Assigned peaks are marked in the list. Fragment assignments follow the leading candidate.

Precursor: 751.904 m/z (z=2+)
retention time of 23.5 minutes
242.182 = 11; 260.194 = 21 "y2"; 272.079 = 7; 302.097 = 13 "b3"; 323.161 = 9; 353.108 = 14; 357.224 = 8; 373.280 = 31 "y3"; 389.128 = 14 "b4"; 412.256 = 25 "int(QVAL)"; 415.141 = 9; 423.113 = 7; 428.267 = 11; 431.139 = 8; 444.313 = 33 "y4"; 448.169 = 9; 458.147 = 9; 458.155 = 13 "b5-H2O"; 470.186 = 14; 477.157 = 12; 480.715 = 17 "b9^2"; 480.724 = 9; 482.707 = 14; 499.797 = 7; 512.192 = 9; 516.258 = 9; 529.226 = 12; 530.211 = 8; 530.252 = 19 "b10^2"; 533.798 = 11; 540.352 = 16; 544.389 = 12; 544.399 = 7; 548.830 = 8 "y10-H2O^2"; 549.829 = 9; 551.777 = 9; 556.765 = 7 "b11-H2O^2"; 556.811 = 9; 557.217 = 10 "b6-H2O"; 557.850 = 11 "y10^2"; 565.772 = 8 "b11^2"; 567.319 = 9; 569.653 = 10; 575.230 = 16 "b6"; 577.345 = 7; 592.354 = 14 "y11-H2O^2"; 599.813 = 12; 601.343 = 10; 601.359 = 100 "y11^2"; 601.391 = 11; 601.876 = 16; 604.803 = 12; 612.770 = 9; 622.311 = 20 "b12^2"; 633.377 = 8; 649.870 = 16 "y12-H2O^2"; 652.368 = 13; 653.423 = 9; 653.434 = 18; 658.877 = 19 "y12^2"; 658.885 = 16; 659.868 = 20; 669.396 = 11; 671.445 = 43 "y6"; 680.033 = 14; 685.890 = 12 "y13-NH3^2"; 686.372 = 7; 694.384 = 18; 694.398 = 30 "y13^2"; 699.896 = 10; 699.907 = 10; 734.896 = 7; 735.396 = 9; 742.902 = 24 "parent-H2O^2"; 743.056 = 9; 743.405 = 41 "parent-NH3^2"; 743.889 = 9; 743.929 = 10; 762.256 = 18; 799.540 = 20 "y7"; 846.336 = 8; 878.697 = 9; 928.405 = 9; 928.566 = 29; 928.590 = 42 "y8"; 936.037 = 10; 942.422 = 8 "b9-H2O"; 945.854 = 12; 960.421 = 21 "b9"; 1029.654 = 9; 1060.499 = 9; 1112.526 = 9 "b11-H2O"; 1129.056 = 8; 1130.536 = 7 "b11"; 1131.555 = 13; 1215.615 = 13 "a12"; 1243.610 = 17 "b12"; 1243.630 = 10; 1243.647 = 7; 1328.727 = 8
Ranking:
* DADSSVEKQVALLK, probability 0.99
Mods: none
Neutral mass: 1501.793 Da

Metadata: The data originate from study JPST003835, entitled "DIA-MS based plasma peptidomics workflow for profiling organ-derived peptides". Organism of origin: Mus musculus. Conditions of this sample: material: cerebellum; extract: endogenous peptide extract. There was no protease digestion in this experiment. The data come from timsTOF HT.